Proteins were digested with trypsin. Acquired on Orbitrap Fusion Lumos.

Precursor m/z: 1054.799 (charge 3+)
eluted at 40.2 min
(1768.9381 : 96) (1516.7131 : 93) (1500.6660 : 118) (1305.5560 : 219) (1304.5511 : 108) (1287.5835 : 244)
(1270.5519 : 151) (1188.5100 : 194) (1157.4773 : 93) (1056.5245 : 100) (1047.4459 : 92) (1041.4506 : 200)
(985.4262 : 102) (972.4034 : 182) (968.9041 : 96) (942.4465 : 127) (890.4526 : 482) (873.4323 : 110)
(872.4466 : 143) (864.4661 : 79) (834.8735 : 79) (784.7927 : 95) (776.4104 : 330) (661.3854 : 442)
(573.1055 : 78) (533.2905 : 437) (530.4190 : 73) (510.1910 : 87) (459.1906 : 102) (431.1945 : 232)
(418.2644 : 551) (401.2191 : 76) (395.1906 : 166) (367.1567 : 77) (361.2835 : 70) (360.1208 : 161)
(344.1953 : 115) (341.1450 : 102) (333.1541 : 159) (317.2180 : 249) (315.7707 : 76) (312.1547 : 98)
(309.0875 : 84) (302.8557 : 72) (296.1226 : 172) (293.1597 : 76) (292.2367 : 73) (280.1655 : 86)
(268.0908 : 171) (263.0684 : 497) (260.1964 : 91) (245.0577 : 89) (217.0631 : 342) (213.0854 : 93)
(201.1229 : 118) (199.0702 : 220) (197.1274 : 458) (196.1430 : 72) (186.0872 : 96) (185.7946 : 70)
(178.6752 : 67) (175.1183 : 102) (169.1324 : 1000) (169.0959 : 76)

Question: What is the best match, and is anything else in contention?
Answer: M[+15.9949]DPVFGQLSFDDHEQIVFC[+47.9847]NDKDTGLK, 90%

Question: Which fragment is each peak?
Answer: int(PV-28) (169.1324) | int(GQ) (186.0872) | int(PV) (197.1274) | b2-64 (199.0702) | y4-17(2+) (201.1229) | int(DP) (213.0854) | b2-18 (245.0577) | y2 (260.1964) | b2 (263.0684) | b3-64 (296.1226) | int(DPV) (312.1547) | y3 (317.2180) | int(FGQ) (333.1541) | int(PVF) (344.1953) | b3 (360.1208) | b4-64 (395.1906) | int(PVFG) (401.2191) | y4 (418.2644) | a4 (431.1945) | b4 (459.1906) | int(DHEQ) (510.1910) | y5 (533.2905) | y6 (661.3854) | y7 (776.4104) | y8-18 (872.4466) | y8-17 (873.4323) | y8 (890.4526) | y9 (1041.4506) | y10 (1188.5100) | y11-17 (1270.5519) | y11 (1287.5835)

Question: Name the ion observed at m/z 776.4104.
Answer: The ion observed at m/z 776.4104 is y7. It represents the last 7 residues (DKDTGLK), charge 1+.